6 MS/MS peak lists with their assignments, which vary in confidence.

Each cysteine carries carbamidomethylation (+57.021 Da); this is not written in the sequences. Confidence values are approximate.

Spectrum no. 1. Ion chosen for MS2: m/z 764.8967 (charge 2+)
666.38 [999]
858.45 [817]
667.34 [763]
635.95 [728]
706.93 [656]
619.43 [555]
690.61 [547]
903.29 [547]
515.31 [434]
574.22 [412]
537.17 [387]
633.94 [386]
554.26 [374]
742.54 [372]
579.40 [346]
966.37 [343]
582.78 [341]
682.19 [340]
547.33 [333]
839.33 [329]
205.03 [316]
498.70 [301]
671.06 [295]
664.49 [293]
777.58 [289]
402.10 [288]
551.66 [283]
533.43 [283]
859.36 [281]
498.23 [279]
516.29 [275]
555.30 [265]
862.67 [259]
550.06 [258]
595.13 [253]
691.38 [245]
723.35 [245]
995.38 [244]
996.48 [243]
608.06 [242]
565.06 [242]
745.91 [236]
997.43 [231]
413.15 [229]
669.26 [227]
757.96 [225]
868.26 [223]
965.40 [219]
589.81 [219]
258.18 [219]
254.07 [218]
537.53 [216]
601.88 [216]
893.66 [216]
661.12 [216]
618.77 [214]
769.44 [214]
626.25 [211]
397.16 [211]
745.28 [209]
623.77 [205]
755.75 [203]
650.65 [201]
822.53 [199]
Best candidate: QIEYHTNQIGIGR [90%]
Annotated peaks:
666.38 [999] ?
858.45 [817] y8
667.34 [763] ?
635.95 [728] ?
706.93 [656] ?
619.43 [555] ?
690.61 [547] ?
903.29 [547] ?
515.31 [434] y5
574.22 [412] ?
537.17 [387] ?
633.94 [386] ?
554.26 [374] ?
742.54 [372] ?
579.40 [346] ?
966.37 [343] ?
582.78 [341] ?
682.19 [340] ?
547.33 [333] ?
839.33 [329] ?
205.03 [316] ?
498.70 [301] ?
671.06 [295] ?
664.49 [293] ?
777.58 [289] ?
402.10 [288] y4
551.66 [283] ?
533.43 [283] ?
859.36 [281] y8 M+1
498.23 [279] y9 2+ or y5-NH3
516.29 [275] ?
555.30 [265] ?
862.67 [259] ?
550.06 [258] ?
595.13 [253] ?
691.38 [245] ?
723.35 [245] ?
995.38 [244] y9
996.48 [243] ?
608.06 [242] ?
565.06 [242] ?
745.91 [236] ?
997.43 [231] ?
413.15 [229] ?
669.26 [227] ?
757.96 [225] ?
868.26 [223] ?
965.40 [219] ?
589.81 [219] ?
258.18 [219] ?
254.07 [218] ?
537.53 [216] ?
601.88 [216] ?
893.66 [216] ?
661.12 [216] ?
618.77 [214] ?
769.44 [214] ?
626.25 [211] ?
397.16 [211] ?
745.28 [209] ?
623.77 [205] ?
755.75 [203] precursor-H2O 2+
650.65 [201] ?
822.53 [199] ?

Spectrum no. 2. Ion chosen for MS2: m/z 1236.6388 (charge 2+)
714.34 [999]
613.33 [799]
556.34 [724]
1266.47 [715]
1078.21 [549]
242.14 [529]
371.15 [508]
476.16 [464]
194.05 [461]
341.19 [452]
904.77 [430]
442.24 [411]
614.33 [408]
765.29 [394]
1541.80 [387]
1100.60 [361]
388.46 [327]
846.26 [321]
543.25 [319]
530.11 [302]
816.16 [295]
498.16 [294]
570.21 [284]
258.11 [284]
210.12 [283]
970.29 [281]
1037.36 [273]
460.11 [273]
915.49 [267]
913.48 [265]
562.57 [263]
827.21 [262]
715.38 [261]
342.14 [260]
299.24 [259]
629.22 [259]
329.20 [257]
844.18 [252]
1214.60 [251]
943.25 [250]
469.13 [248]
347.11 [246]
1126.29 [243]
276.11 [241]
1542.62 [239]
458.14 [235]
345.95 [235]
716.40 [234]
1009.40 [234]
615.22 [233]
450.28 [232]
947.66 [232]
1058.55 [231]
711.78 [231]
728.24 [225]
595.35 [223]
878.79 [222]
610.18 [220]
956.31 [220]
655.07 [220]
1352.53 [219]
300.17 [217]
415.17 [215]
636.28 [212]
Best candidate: AFGAEIQVDPETNSVTVTGPAQLK [99%]
Annotated peaks:
714.34 [999] y7
613.33 [799] y6
556.34 [724] y5
1266.47 [715] ?
1078.21 [549] ?
242.14 [529] y2-H2O
371.15 [508] y3-NH3
476.16 [464] b5
194.05 [461] ?
341.19 [452] ?
904.77 [430] ?
442.24 [411] y4-NH3
614.33 [408] y6 M+1
765.29 [394] ?
1541.80 [387] y15
1100.60 [361] y11
388.46 [327] ?
846.26 [321] ?
543.25 [319] ?
530.11 [302] ?
816.16 [295] ?
498.16 [294] ?
570.21 [284] ?
258.11 [284] b3-H2O
210.12 [283] ?
970.29 [281] ?
1037.36 [273] ?
460.11 [273] ?
915.49 [267] ?
913.48 [265] b9-H2O
562.57 [263] ?
827.21 [262] ?
715.38 [261] y7 M+1
342.14 [260] ?
299.24 [259] ?
629.22 [259] ?
329.20 [257] b4-H2O
844.18 [252] ?
1214.60 [251] y12
943.25 [250] ?
469.13 [248] ?
347.11 [246] b4
1126.29 [243] ?
276.11 [241] b3
1542.62 [239] y15 M+1
458.14 [235] b5-H2O
345.95 [235] ?
716.40 [234] ?
1009.40 [234] ?
615.22 [233] ?
450.28 [232] ?
947.66 [232] ?
1058.55 [231] ?
711.78 [231] ?
728.24 [225] ?
595.35 [223] y6-H2O
878.79 [222] ?
610.18 [220] ?
956.31 [220] ?
655.07 [220] ?
1352.53 [219] ?
300.17 [217] ?
415.17 [215] ?
636.28 [212] ?

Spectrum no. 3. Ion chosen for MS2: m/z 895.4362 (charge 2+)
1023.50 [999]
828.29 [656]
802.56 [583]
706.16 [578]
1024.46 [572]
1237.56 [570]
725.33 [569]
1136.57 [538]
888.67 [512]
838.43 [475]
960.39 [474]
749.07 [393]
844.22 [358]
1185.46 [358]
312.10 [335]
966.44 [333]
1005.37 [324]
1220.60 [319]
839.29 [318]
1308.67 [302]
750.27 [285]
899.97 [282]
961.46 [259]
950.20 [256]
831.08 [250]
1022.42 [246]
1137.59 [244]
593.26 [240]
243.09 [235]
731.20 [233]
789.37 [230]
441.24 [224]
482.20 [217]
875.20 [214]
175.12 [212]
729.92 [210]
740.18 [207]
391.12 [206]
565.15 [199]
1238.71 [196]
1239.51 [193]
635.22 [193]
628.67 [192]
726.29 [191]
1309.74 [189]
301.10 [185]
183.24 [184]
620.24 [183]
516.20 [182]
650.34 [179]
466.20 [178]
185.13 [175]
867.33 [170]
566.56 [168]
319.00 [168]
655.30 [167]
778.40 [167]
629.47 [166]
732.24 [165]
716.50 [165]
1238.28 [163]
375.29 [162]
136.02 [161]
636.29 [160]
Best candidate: ASCYATLGQIGNIEHR [99%]
Annotated peaks:
1023.50 [999] y9
828.29 [656] ?
802.56 [583] ?
706.16 [578] ?
1024.46 [572] y9 M+1
1237.56 [570] y11
725.33 [569] y6
1136.57 [538] y10
888.67 [512] ?
838.43 [475] y7
960.39 [474] ?
749.07 [393] ?
844.22 [358] ?
1185.46 [358] ?
312.10 [335] y2
966.44 [333] y8
1005.37 [324] ?
1220.60 [319] y11-NH3
839.29 [318] y7 M+1
1308.67 [302] y12
750.27 [285] ?
899.97 [282] ?
961.46 [259] ?
950.20 [256] ?
831.08 [250] ?
1022.42 [246] ?
1137.59 [244] y10 M+1
593.26 [240] ?
243.09 [235] ?
731.20 [233] ?
789.37 [230] ?
441.24 [224] y3
482.20 [217] b4
875.20 [214] ?
175.12 [212] y1
729.92 [210] ?
740.18 [207] ?
391.12 [206] ?
565.15 [199] ?
1238.71 [196] ?
1239.51 [193] ?
635.22 [193] ?
628.67 [192] ?
726.29 [191] y6 M+1
1309.74 [189] y12 M+1
301.10 [185] b3-H2O
183.24 [184] ?
620.24 [183] ?
516.20 [182] ?
650.34 [179] y5-H2O
466.20 [178] ?
185.13 [175] ?
867.33 [170] ?
566.56 [168] ?
319.00 [168] b3
655.30 [167] y12 2+
778.40 [167] ?
629.47 [166] ?
732.24 [165] ?
716.50 [165] ?
1238.28 [163] ?
375.29 [162] ?
136.02 [161] Imm-Y
636.29 [160] ?

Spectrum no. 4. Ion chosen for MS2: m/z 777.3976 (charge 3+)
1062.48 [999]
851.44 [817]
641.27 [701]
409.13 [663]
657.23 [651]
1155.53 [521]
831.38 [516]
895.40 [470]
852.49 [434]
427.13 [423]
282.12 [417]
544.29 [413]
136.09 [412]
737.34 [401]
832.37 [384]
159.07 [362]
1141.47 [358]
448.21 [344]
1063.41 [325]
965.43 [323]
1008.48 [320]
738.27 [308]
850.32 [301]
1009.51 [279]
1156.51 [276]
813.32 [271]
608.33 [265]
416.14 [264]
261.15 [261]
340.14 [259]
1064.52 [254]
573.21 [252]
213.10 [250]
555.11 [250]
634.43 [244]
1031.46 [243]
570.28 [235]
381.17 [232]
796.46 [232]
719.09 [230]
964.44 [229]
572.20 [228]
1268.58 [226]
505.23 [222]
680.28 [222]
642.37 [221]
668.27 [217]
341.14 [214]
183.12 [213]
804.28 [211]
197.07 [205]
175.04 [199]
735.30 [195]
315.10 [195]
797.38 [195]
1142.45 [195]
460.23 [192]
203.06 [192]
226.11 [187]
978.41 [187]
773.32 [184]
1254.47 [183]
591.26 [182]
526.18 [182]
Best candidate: KGHTGVWELFIPDIGPGESYK [99%]
Annotated peaks:
1062.48 [999] y10
851.44 [817] ?
641.27 [701] ?
409.13 [663] ?
657.23 [651] ?
1155.53 [521] b10
831.38 [516] ?
895.40 [470] b8
852.49 [434] ?
427.13 [423] ?
282.12 [417] ?
544.29 [413] ?
136.09 [412] Imm-Y
737.34 [401] y7
832.37 [384] ?
159.07 [362] Imm-W
1141.47 [358] ?
448.21 [344] b8 2+
1063.41 [325] y10 M+1
965.43 [323] y9
1008.48 [320] b9
738.27 [308] ?
850.32 [301] y8
1009.51 [279] ?
1156.51 [276] b10 M+1
813.32 [271] ?
608.33 [265] ?
416.14 [264] ?
261.15 [261] ?
340.14 [259] ?
1064.52 [254] ?
573.21 [252] ?
213.10 [250] b4 2+
555.11 [250] ?
634.43 [244] ?
1031.46 [243] ?
570.28 [235] ?
381.17 [232] ?
796.46 [232] ?
719.09 [230] ?
964.44 [229] ?
572.20 [228] ?
1268.58 [226] b11
505.23 [222] b9 2+
680.28 [222] y6
642.37 [221] ?
668.27 [217] ?
341.14 [214] ?
183.12 [213] ?
804.28 [211] ?
197.07 [205] ?
175.04 [199] ?
735.30 [195] ?
315.10 [195] ?
797.38 [195] ?
1142.45 [195] ?
460.23 [192] ?
203.06 [192] ?
226.11 [187] ?
978.41 [187] ?
773.32 [184] ?
1254.47 [183] ?
591.26 [182] ?
526.18 [182] y4

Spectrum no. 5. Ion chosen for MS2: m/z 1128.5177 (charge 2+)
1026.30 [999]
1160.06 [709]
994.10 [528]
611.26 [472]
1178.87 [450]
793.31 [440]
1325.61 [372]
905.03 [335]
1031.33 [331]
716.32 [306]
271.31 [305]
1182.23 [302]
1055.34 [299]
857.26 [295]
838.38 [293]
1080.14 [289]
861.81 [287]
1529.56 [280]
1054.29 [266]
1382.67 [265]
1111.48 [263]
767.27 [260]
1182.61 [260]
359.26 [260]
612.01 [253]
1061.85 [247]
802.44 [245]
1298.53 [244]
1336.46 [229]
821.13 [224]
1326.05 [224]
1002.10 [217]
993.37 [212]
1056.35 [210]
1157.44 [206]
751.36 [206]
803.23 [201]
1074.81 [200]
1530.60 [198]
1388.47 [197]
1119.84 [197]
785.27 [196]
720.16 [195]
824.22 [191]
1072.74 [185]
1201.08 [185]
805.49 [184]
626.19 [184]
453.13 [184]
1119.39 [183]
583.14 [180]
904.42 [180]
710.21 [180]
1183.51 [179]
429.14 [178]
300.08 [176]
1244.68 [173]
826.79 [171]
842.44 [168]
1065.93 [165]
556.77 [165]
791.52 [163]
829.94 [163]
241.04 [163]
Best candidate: QAALDEVFAEKGDDMNYPSR [90%]
Annotated peaks:
1026.30 [999] ?
1160.06 [709] ?
994.10 [528] ?
611.26 [472] b6-NH3
1178.87 [450] ?
793.31 [440] ?
1325.61 [372] ?
905.03 [335] ?
1031.33 [331] ?
716.32 [306] ?
271.31 [305] b3
1182.23 [302] y10
1055.34 [299] ?
857.26 [295] b8-NH3
838.38 [293] ?
1080.14 [289] ?
861.81 [287] ?
1529.56 [280] y13
1054.29 [266] y9
1382.67 [265] y12
1111.48 [263] ?
767.27 [260] y6
1182.61 [260] ?
359.26 [260] y3
612.01 [253] ?
1061.85 [247] ?
802.44 [245] ?
1298.53 [244] ?
1336.46 [229] ?
821.13 [224] ?
1326.05 [224] ?
1002.10 [217] ?
993.37 [212] y17 2+
1056.35 [210] ?
1157.44 [206] ?
751.36 [206] ?
803.23 [201] ?
1074.81 [200] ?
1530.60 [198] y13 M+1
1388.47 [197] ?
1119.84 [197] precursor-H2O 2+
785.27 [196] ?
720.16 [195] ?
824.22 [191] ?
1072.74 [185] ?
1201.08 [185] ?
805.49 [184] ?
626.19 [184] ?
453.13 [184] ?
1119.39 [183] ?
583.14 [180] ?
904.42 [180] ?
710.21 [180] b7-NH3
1183.51 [179] ?
429.14 [178] ?
300.08 [176] ?
1244.68 [173] ?
826.79 [171] ?
842.44 [168] ?
1065.93 [165] ?
556.77 [165] ?
791.52 [163] ?
829.94 [163] ?
241.04 [163] ?

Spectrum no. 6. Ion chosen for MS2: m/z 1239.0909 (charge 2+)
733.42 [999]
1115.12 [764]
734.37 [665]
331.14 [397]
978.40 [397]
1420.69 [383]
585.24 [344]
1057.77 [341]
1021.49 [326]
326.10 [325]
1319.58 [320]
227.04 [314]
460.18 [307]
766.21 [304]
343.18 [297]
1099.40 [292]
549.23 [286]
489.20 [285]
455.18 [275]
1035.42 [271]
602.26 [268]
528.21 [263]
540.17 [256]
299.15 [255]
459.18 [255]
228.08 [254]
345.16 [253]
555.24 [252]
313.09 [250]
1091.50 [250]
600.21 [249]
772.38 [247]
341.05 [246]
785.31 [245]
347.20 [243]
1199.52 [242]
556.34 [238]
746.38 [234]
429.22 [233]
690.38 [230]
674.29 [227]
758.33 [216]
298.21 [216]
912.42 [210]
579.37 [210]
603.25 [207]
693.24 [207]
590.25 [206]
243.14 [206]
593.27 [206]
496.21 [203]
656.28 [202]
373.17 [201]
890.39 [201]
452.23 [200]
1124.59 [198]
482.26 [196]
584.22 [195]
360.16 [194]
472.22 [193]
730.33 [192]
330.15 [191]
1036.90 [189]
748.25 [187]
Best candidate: ESCPEVLEITGWVEDGTIMGVR [60%]
Annotated peaks:
733.42 [999] y7
1115.12 [764] ?
734.37 [665] ?
331.14 [397] y3
978.40 [397] ?
1420.69 [383] y13
585.24 [344] b5-H2O
1057.77 [341] b9
1021.49 [326] ?
326.10 [325] ?
1319.58 [320] y12
227.04 [314] ?
460.18 [307] ?
766.21 [304] ?
343.18 [297] ?
1099.40 [292] ?
549.23 [286] ?
489.20 [285] ?
455.18 [275] ?
1035.42 [271] ?
602.26 [268] ?
528.21 [263] ?
540.17 [256] ?
299.15 [255] ?
459.18 [255] ?
228.08 [254] ?
345.16 [253] ?
555.24 [252] ?
313.09 [250] ?
1091.50 [250] ?
600.21 [249] ?
772.38 [247] ?
341.05 [246] ?
785.31 [245] ?
347.20 [243] ?
1199.52 [242] ?
556.34 [238] ?
746.38 [234] ?
429.22 [233] ?
690.38 [230] ?
674.29 [227] a6
758.33 [216] ?
298.21 [216] ?
912.42 [210] ?
579.37 [210] ?
603.25 [207] ?
693.24 [207] ?
590.25 [206] ?
243.14 [206] ?
593.27 [206] ?
496.21 [203] ?
656.28 [202] ?
373.17 [201] ?
890.39 [201] ?
452.23 [200] ?
1124.59 [198] ?
482.26 [196] ?
584.22 [195] ?
360.16 [194] ?
472.22 [193] ?
730.33 [192] ?
330.15 [191] ?
1036.90 [189] ?
748.25 [187] ?

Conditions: The material is from Trichodesmium erythraeum IMS101. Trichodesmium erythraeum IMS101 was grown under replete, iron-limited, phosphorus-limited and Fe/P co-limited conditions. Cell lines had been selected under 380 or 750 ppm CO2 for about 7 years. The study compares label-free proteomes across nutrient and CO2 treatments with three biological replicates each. enzyme=trypsin. The mass spectrometer used for acquisition was Orbitrap Fusion. MS2 resolution: low (0.5 m/z tolerance).